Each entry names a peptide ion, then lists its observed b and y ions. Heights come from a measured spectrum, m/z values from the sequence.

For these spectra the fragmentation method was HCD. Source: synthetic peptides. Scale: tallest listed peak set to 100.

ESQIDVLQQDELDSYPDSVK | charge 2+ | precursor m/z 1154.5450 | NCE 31
- pico m/z 1963.949, int. 1 y17
- pico m/z 1850.865, int. 7 y16
- pico m/z 1735.839, int. 5 y15
- pico m/z 1636.770, int. 22 y14
- pico m/z 1523.686, int. 15 y13
- pico m/z 1395.627, int. 13 y12
- pico m/z 1285.591, int. 1 b11
- pico m/z 1267.569, int. 17 y11
- pico m/z 1152.542, int. 10 y10
- pico m/z 1041.521, int. 1 b9
- pico m/z 1023.499, int. 11 y9
- pico m/z 913.463, int. 3 b8
- pico m/z 910.415, int. 18 y8
- pico m/z 818.889, int. 1 y14^2
- pico m/z 795.388, int. 28 y7
- pico m/z 785.404, int. 7 b7
- pico m/z 708.356, int. 16 y6
- pico m/z 672.320, int. 18 b6
- pico m/z 573.251, int. 15 b5
- pico m/z 545.293, int. 100 y5
- pico m/z 458.225, int. 9 b4
- pico m/z 448.240, int. 3 y4
- pico m/z 345.140, int. 27 b3
- pico m/z 333.213, int. 12 y3
- pico m/z 246.181, int. 3 y2
- pico m/z 217.082, int. 1 b2
- pico m/z 147.113, int. 4 y1

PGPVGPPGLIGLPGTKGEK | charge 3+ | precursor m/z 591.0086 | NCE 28
- pico m/z 1055.625, int. 12 b12
- pico m/z 942.541, int. 34 b11
- pico m/z 886.499, int. 31 y9
- pico m/z 837.483, int. 24 y18^2
- pico m/z 808.972, int. 11 y17^2
- pico m/z 772.435, int. 43 b9
- pico m/z 760.446, int. 9 y16^2
- pico m/z 716.394, int. 100 y7
- pico m/z 682.401, int. 23 y14^2
- pico m/z 562.320, int. 13 y5
- pico m/z 500.295, int. 15 y10^2
- pico m/z 443.753, int. 13 y9^2
- pico m/z 408.224, int. 13 b5
- pico m/z 358.701, int. 50 y7^2
- pico m/z 351.203, int. 17 b4
- pico m/z 155.081, int. 17 b2
- pico m/z 147.113, int. 24 y1

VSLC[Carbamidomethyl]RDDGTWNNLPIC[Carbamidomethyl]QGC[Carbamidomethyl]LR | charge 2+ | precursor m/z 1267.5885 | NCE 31
- pico m/z 1918.853, int. 3 y16
- pico m/z 1901.863, int. 2 b16
- pico m/z 1803.827, int. 10 y15
- pico m/z 1741.833, int. 3 b15
- pico m/z 1688.800, int. 53 y14
- pico m/z 1631.778, int. 2 y13
- pico m/z 1531.696, int. 17 b13
- pico m/z 1530.730, int. 5 y12
- pico m/z 1418.612, int. 6 b12
- pico m/z 1344.651, int. 6 y11
- pico m/z 1304.569, int. 4 b11
- pico m/z 1230.608, int. 9 y10
- pico m/z 1190.526, int. 5 b10
- pico m/z 1174.538, int. 4 y19^2
- pico m/z 1117.996, int. 2 y18^2
- pico m/z 1116.565, int. 9 y9
- pico m/z 1037.981, int. 3 y17^2
- pico m/z 1003.481, int. 42 y8
- pico m/z 903.399, int. 3 b8
- pico m/z 846.377, int. 100 b7
- pico m/z 793.344, int. 7 y6
- pico m/z 731.350, int. 20 b6
- pico m/z 633.314, int. 5 y5
- pico m/z 616.324, int. 6 b5
- pico m/z 505.255, int. 6 y4
- pico m/z 448.234, int. 2 y3
- pico m/z 288.203, int. 3 y2
- pico m/z 175.119, int. 19 y1

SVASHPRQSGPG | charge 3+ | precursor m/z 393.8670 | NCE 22
- pico m/z 698.358, int. 13 y7
- pico m/z 546.781, int. 8 y11^2
- pico m/z 504.254, int. 10 b10^2
- pico m/z 497.247, int. 100 y10^2
- pico m/z 461.728, int. 2 y9^2
- pico m/z 418.212, int. 11 y8^2
- pico m/z 187.108, int. 10 b2
- pico m/z 173.092, int. 3 y2

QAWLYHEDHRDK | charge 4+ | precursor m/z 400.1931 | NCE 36
- pico m/z 936.428, int. 10 y7
- pico m/z 799.369, int. 45 y6
- pico m/z 670.327, int. 23 y5
- pico m/z 606.791, int. 4 y9^2
- pico m/z 555.300, int. 100 y4
- pico m/z 550.249, int. 16 y8^2
- pico m/z 468.718, int. 64 y7^2
- pico m/z 418.241, int. 16 y3
- pico m/z 278.154, int. 49 y4^2
- pico m/z 262.140, int. 10 y2
- pico m/z 147.113, int. 31 y1

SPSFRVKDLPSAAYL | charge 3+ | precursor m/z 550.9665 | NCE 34
- pico m/z 1356.727, int. 2 b13
- pico m/z 1214.653, int. 1 b11
- pico m/z 1127.621, int. 3 b10
- pico m/z 1030.568, int. 13 b9
- pico m/z 917.484, int. 17 b8
- pico m/z 802.457, int. 4 b7
- pico m/z 782.430, int. 1 y14^2
- pico m/z 760.399, int. 3 b14^2
- pico m/z 678.867, int. 25 b13^2
- pico m/z 674.362, int. 8 b6
- pico m/z 643.349, int. 24 b12^2
- pico m/z 616.854, int. 1 y11^2
- pico m/z 607.830, int. 7 b11^2
- pico m/z 575.294, int. 13 b5
- pico m/z 564.314, int. 8 b10^2
- pico m/z 515.788, int. 8 b9^2
- pico m/z 459.246, int. 4 b8^2
- pico m/z 419.193, int. 2 b4
- pico m/z 401.732, int. 1 b7^2
- pico m/z 366.202, int. 1 y3
- pico m/z 295.165, int. 69 y2
- pico m/z 272.124, int. 6 b3
- pico m/z 185.092, int. 52 b2
- pico m/z 132.102, int. 100 y1

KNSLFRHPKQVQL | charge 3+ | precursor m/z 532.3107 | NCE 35
- pico m/z 1152.664, int. 2 y9
- pico m/z 1108.637, int. 8 b9
- pico m/z 980.542, int. 16 b8
- pico m/z 883.490, int. 28 b7
- pico m/z 746.431, int. 16 b6
- pico m/z 733.915, int. 57 y12^2
- pico m/z 732.415, int. 25 b12^2
- pico m/z 712.435, int. 18 y6
- pico m/z 676.893, int. 41 y11^2
- pico m/z 668.386, int. 100 b11^2
- pico m/z 633.378, int. 6 y10^2
- pico m/z 618.852, int. 75 b10^2
- pico m/z 615.382, int. 3 y5
- pico m/z 590.330, int. 25 b5
- pico m/z 576.835, int. 6 y9^2
- pico m/z 554.822, int. 77 b9^2
- pico m/z 490.775, int. 35 b8^2
- pico m/z 487.287, int. 5 y4
- pico m/z 443.261, int. 7 b4
- pico m/z 442.248, int. 65 b7^2
- pico m/z 373.719, int. 7 b6^2
- pico m/z 359.229, int. 5 y3
- pico m/z 356.721, int. 2 y6^2
- pico m/z 330.177, int. 5 b3
- pico m/z 260.160, int. 37 y2
- pico m/z 132.102, int. 80 y1

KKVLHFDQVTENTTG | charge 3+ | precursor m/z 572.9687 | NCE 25
- pico m/z 1095.631, int. 2 b9
- pico m/z 868.504, int. 2 b7
- pico m/z 770.910, int. 100 b13^2
- pico m/z 720.386, int. 60 b12^2
- pico m/z 663.364, int. 36 b11^2
- pico m/z 622.268, int. 1 y6
- pico m/z 606.409, int. 4 b5
- pico m/z 598.843, int. 19 b10^2
- pico m/z 548.319, int. 21 b9^2
- pico m/z 498.785, int. 6 b8^2
- pico m/z 469.350, int. 2 b4
- pico m/z 434.756, int. 6 b7^2
- pico m/z 392.178, int. 1 y4
- pico m/z 377.242, int. 3 b6^2
- pico m/z 356.266, int. 1 b3
- pico m/z 303.708, int. 2 b5^2
- pico m/z 278.135, int. 6 y3
- pico m/z 257.197, int. 2 b2
- pico m/z 177.087, int. 66 y2
- pico m/z 129.102, int. 13 b2^2

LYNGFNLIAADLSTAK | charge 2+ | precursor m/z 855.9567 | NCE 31
- pico m/z 1320.716, int. 20 y13
- pico m/z 1116.626, int. 59 y11
- pico m/z 1002.583, int. 34 y10
- pico m/z 889.499, int. 83 y9
- pico m/z 822.414, int. 15 b7
- pico m/z 799.415, int. 27 y15^2
- pico m/z 776.415, int. 100 y8
- pico m/z 705.378, int. 35 y7
- pico m/z 634.341, int. 18 y6
- pico m/z 519.314, int. 21 y5
- pico m/z 277.155, int. 23 b2
- pico m/z 147.113, int. 30 y1

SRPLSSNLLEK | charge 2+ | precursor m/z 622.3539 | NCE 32
- pico m/z 1097.595, int. 60 b10
- pico m/z 1000.567, int. 34 y9
- pico m/z 968.552, int. 74 b9
- pico m/z 903.515, int. 2 y8
- pico m/z 855.468, int. 100 b8
- pico m/z 790.430, int. 9 y7
- pico m/z 742.384, int. 91 b7
- pico m/z 703.398, int. 3 y6
- pico m/z 628.341, int. 7 b6
- pico m/z 616.366, int. 6 y5
- pico m/z 578.838, int. 1 y10^2
- pico m/z 549.301, int. 6 b10^2
- pico m/z 541.309, int. 7 b5
- pico m/z 502.324, int. 5 y4
- pico m/z 500.787, int. 11 y9^2
- pico m/z 484.780, int. 9 b9^2
- pico m/z 454.277, int. 6 b4
- pico m/z 428.238, int. 37 b8^2
- pico m/z 389.239, int. 23 y3
- pico m/z 371.696, int. 16 b7^2
- pico m/z 276.155, int. 53 y2
- pico m/z 271.158, int. 1 b5^2
- pico m/z 244.140, int. 35 b2
- pico m/z 147.113, int. 64 y1

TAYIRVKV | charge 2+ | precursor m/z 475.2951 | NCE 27
- pico m/z 848.535, int. 13 y7
- pico m/z 832.504, int. 6 b7
- pico m/z 777.498, int. 100 y6
- pico m/z 704.409, int. 6 b6
- pico m/z 614.435, int. 32 y5
- pico m/z 605.341, int. 5 b5
- pico m/z 501.351, int. 13 y4
- pico m/z 449.239, int. 1 b4
- pico m/z 424.771, int. 17 y7^2
- pico m/z 416.756, int. 5 b7^2
- pico m/z 389.253, int. 35 y6^2
- pico m/z 345.250, int. 1 y3
- pico m/z 336.155, int. 10 b3
- pico m/z 307.721, int. 1 y5^2
- pico m/z 303.174, int. 1 b5^2
- pico m/z 246.181, int. 4 y2
- pico m/z 173.092, int. 46 b2
- pico m/z 118.086, int. 4 y1